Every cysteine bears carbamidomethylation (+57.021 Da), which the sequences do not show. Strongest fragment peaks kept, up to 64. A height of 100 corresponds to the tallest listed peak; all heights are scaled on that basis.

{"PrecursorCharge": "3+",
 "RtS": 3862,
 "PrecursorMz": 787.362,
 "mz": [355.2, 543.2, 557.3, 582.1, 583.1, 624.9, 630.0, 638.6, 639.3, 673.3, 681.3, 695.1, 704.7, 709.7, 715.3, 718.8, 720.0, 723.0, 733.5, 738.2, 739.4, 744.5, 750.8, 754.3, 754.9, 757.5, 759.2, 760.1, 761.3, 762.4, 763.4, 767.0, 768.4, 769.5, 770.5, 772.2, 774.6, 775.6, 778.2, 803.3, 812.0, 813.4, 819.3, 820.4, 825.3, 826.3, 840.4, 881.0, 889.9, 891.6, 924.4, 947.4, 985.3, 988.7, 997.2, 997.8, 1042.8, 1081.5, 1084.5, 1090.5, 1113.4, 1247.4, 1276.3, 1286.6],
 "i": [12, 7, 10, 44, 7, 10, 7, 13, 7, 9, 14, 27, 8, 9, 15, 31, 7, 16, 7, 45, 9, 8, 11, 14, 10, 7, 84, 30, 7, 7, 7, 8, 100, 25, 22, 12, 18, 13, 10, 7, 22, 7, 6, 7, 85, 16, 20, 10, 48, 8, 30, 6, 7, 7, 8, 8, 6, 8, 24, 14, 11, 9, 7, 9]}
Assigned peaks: y4 582.1; y5 +V 681.3; y6 +G 738.2; y7 +S 825.3; y8 +V 924.4; y9 +C 1084.5; y10 +Y 1247.4; b7 759.2; b9 +PE 985.3; b10 +Q 1113.4; b10++ 557.3; b11 +Y 1276.3; b11++ 638.6; b12++ +C 718.8; b13++ +V 768.4; b14++ +S 812.0; b15++ +G 840.4; b16++ +V 889.9; b18++ +NT 997.8; b19++ +W 1090.5; b12-H2O++ 709.7; b16-H2O++ 881.0; b19-H2O++ 1081.5; y4 isotope 583.1; y6 isotope 739.4; b7 isotope 760.1; y7 isotope 826.3
Interpretation: FGSHCGIPEQYCVSGVNTWR(+6.02) (99%)
Chemical formula: C96[13C]6H148N30O31S2 | Share of listed intensity explained: 65% | Backbone bonds with an ion: 11 of 19 | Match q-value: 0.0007 | Species: Mus musculus | Precursor neutral mass: 2359.064 Da

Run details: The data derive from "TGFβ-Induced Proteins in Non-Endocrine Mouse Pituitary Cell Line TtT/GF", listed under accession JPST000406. Organism: Mus musculus. Sample details: strain: TtT/GF; material: cultured cells; silac mix: vehicle (light) and SB431542 TGFβ receptor I inhibitor (heavy); fraction: fraction 14. The protein sample was treated with trypsin for digestion. Measured on LTQ Orbitrap. Fragments were measured at unit resolution, so match them within 0.5 m/z.